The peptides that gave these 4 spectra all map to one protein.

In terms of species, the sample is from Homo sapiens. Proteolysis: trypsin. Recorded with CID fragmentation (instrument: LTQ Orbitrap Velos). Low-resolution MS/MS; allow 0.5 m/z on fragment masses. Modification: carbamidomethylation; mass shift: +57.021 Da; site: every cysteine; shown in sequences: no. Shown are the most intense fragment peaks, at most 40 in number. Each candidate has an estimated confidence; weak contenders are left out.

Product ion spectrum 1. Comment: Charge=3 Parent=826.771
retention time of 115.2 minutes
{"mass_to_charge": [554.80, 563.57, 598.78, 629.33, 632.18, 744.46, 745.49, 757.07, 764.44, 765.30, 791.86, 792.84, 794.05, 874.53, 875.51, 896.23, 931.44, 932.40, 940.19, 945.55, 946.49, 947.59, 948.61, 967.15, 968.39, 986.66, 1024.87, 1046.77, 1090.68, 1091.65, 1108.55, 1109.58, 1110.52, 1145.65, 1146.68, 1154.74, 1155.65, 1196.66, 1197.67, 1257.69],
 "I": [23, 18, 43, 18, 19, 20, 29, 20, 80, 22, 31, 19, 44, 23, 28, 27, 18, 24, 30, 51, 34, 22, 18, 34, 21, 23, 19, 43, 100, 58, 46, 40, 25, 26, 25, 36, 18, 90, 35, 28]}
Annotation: [(745.49, "y6"), (874.53, "y7"), (945.55, "y8"), (1108.55, "y9"), (554.80, "y9++"), (896.23, "y15++"), (931.44, "y16++"), (967.15, "y17++"), (1090.68, "y19++"), (1154.74, "y20++"), (1257.69, "b12"), (629.33, "b12++"), (1145.65, "y20-H2O++"), (794.05, "y21+++ or b15-H2O++"), (946.49, "y8 M+1"), (1109.58, "y9 M+1")]
Putative peptide: VAQSCAAHFTALLYAEIYADK[Label:2H(4)]K[Label:2H(4)] (0.99)

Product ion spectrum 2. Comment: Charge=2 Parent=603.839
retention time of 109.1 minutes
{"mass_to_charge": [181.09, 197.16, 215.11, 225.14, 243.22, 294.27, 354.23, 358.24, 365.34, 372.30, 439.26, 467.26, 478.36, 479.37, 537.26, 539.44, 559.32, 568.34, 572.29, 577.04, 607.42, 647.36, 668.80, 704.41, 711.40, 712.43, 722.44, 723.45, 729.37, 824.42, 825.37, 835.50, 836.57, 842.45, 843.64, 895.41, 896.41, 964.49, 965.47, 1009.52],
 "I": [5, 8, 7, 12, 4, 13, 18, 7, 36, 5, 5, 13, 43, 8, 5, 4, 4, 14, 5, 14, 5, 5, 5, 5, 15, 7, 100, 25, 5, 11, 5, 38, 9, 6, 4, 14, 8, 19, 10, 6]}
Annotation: [(181.09, "y1"), (294.27, "y2"), (365.34, "y3"), (478.36, "y4"), (607.42, "y5"), (722.44, "y6"), (835.50, "y7"), (964.49, "y8"), (539.44, "y9++"), (243.22, "b2"), (372.30, "b3"), (729.37, "b6"), (842.45, "b7"), (704.41, "y6-H2O"), (225.14, "b2-H2O"), (354.23, "b3-H2O"), (467.26, "b4-H2O"), (711.40, "b6-H2O"), (824.42, "b7-H2O"), (895.41, "b8-H2O"), (1009.52, "b9-NH3"), (215.11, "a2"), (572.29, "a5"), (479.37, "y4 M+1"), (712.43, "b6-H2O M+1"), (723.45, "y6 M+1"), (825.37, "b7-H2O M+1"), (836.57, "y7 M+1"), (896.41, "b8-H2O M+1"), (965.47, "y8 M+1")]
Putative peptide: ELELDELALR[Label:13C(6)] (0.99)

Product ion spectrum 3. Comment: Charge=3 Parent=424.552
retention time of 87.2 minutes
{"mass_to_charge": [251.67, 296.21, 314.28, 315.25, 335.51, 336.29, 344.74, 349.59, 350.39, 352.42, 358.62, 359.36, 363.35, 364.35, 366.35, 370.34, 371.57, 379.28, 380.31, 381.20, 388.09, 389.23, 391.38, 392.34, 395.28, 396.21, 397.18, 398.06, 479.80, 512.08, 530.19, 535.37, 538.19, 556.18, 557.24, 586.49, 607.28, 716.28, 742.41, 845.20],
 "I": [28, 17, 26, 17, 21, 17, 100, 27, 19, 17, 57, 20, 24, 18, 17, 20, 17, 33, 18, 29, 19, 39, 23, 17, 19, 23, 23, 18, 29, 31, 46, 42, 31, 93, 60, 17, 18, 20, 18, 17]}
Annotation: [(314.28, "y2"), (556.18, "y4"), (742.41, "y5"), (530.19, "b5"), (716.28, "b6"), (358.62, "b6++"), (845.20, "b7"), (296.21, "b3 or y2-H2O"), (479.80, "b8++ or y7-H2O++")]
Putative peptide: TGHSFWEIYK[Label:2H(4)] (0.99)

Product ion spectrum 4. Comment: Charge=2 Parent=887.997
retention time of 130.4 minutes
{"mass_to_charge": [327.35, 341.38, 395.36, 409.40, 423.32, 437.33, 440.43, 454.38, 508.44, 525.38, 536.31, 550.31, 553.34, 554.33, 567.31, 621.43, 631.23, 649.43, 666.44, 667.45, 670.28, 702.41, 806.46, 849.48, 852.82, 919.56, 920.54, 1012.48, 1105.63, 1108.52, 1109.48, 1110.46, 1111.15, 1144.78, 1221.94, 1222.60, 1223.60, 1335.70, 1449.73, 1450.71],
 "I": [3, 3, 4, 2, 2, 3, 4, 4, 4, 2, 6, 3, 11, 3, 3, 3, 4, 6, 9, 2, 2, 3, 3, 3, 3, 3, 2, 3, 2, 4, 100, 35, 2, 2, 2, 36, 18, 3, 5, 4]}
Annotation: [(631.23, "y5"), (702.41, "y6"), (849.48, "y7"), (1012.48, "y8"), (1109.48, "y9"), (1222.60, "y10"), (1335.70, "y11"), (1449.73, "y12"), (440.43, "b4"), (553.34, "b5"), (666.44, "b6"), (1144.78, "b10"), (423.32, "b4-NH3"), (536.31, "b5-NH3"), (649.43, "b6-NH3"), (525.38, "a5"), (554.33, "b5 M+1"), (667.45, "b6 M+1"), (1110.46, "y9 M+1"), (1223.60, "y10 M+1"), (1450.71, "y12 M+1")]
Putative peptide: ILVNILPYFAYEGTR[Label:13C(6)] (0.99)

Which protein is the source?
Serine-protein kinase ATM (ATM, Q13315).